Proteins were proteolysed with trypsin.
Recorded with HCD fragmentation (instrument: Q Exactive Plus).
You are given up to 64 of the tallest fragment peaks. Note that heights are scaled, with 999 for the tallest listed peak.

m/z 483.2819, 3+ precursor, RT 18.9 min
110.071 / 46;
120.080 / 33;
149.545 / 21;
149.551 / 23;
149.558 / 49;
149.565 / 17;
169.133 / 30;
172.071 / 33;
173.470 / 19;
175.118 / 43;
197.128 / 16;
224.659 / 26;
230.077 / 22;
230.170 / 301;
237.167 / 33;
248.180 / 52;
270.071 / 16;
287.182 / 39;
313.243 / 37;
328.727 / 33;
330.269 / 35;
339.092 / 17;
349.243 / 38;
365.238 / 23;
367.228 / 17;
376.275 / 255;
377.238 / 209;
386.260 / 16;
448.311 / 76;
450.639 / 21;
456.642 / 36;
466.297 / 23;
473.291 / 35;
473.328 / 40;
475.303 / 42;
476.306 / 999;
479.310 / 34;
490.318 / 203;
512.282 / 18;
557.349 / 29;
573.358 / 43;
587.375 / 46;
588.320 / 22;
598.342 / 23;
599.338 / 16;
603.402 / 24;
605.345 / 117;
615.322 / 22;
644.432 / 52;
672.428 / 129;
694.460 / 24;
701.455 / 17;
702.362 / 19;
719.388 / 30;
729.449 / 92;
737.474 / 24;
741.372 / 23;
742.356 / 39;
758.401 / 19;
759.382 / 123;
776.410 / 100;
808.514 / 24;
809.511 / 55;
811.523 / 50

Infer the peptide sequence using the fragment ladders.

Charge 3+ and m/z 483.2819 put the neutral mass of the precursor at 1446.824 Da.

y series, C-terminal end first, starting from the mass of water plus a proton (19.018):
y1 376.275: +357.257 = K(+229.16)
y2 490.318: +114.043 = N
y3 605.345: +115.027 = D
y4 719.388: +114.043 = N
y5 776.410: +57.022 = G
How far from the last y ion to MH+? 671.42 = a gap (residues unknown)

b series, reading in from the N-terminus, initial value a proton (1.007):
b1 377.238: +376.231 = F with the terminal +229.16
b2 476.306: +99.068 = V
b3 573.358: +97.052 = P
b4 672.428: +99.070 = V
b5 729.449: +57.021 = G

The spectrum is assigned to (+229.16)-FVPVGNDNK(+229.16), calculated mass 1446.824 Da.

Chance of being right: 0.99
Peak assignments:
y1 +K(+229.16): 376.275
y2 +N: 490.318
y3 +D: 605.345
y4 +N: 719.388
y5 +G: 776.410
b1 +(+229.16)-F: 377.238
b2 +V: 476.306
b3 +P: 573.358
b4 +V: 672.428
b5 +G: 729.449
y2-NH3: 473.291
y3-NH3: 588.320
y4-NH3: 702.362
y5-H2O: 758.401
y5-NH3: 759.382
a1: 349.243
a2: 448.311
a4: 644.432
a5: 701.455
VP-CO internal: 169.133
GN internal: 172.071
VP internal: 197.128
ND internal: 230.077
Imm-F: 120.080
tag ion: 230.170